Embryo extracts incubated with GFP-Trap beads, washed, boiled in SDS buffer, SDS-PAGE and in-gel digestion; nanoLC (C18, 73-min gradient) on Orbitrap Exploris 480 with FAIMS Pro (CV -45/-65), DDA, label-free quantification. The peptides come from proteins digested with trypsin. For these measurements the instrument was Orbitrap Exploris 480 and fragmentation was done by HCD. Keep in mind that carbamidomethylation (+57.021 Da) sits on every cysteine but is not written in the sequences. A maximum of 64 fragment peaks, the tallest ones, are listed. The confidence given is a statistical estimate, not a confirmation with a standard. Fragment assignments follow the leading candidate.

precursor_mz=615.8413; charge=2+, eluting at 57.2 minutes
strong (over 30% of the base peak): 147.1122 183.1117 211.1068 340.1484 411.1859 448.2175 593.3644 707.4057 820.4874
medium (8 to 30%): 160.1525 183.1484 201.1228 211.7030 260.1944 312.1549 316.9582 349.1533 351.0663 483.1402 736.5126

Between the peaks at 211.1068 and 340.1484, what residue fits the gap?
The gap amounts to 129.0416; the matching residue is glutamate (E) at residue mass 129.0426.

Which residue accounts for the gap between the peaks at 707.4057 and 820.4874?
Peak-to-peak difference 113.0817; matches leucine or isoleucine (L/I), residue mass 113.0841.

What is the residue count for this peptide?
Residue count: 11.

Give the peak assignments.
147.1122 = y1, 183.1117 = a2, 211.1068 = b2, 260.1944 = y2, 312.1549 = a3, 340.1484 = b3, 411.1859 = b4, 448.2175 = int(NSFV), 593.3644 = y5, 707.4057 = y6, 820.4874 = y7

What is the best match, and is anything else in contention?
[Gln->pyro-Glu]-QVEAINSFVLK
ID confidence: 99%
Alternatives: none close

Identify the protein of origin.
COP9 signalosome complex subunit 6 (csn-6, Q95PZ0), residues 54 to 64.

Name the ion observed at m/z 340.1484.
The ion b3 gives the peak at m/z 340.1484; it corresponds to the first 3 residues (QVE), charge 1+.

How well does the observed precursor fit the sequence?
Since the calculated m/z is 615.8401, the error works out to +2.0 ppm.